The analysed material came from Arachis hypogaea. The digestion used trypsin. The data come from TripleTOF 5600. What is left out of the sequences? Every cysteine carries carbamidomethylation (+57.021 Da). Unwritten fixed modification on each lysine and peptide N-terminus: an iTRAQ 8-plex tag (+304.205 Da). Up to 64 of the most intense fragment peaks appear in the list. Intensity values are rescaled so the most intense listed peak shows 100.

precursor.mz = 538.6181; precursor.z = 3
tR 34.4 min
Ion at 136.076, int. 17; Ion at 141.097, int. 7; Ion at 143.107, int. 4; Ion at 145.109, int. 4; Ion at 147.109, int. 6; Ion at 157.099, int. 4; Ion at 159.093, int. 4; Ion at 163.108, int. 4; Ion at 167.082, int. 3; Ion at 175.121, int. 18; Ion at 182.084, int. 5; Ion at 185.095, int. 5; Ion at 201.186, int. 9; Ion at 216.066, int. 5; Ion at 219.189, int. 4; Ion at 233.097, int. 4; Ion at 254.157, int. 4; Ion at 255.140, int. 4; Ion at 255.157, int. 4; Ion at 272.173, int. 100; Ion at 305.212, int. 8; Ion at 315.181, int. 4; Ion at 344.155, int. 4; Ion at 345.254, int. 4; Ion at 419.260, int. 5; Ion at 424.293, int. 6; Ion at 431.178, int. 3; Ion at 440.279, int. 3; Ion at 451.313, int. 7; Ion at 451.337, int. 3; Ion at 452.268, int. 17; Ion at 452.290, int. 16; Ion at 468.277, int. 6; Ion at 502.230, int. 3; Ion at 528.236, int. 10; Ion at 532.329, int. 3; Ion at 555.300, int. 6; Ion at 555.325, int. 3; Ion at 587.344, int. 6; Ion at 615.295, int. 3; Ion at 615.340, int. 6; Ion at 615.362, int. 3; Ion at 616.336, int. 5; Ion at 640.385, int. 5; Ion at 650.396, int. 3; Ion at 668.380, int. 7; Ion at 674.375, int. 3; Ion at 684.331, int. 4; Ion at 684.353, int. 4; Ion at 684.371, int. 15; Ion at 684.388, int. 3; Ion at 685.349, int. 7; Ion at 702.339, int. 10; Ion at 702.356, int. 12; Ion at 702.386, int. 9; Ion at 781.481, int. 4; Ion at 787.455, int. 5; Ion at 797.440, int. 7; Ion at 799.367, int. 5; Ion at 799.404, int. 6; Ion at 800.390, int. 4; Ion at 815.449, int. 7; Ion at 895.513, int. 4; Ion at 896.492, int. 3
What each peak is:
- y2, 272.173
- y1, 175.121
- Imm-Y, 136.076
- b1, 452.290
- b3-18, 684.371
- internal PSLN(+0.98)D, 528.236
- y6, 702.339
- b3, 702.386
- whole tag, 305.212
- b4-18, 797.440
- b4, 815.449
- y7, 799.404
- a1, 424.293
- b2, 615.340
- a2, 587.344
- y3-18^2+, 185.095
- y6-18, 684.331
- y4, 502.230
- a3, 674.375
- internal SLN(+0.98)D, 431.178
Top candidate: FYSLPSLN(+0.98)DPR
Assignment confidence: 95%
Competing matches: none
Modified residues: deamidation on N8
Elemental formula: C67[13C]7H112N17[15N]O22
Precursor mass error: -4.9 ppm
Bond coverage: 8 of 10
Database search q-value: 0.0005
Observed mass: 1612.832 Da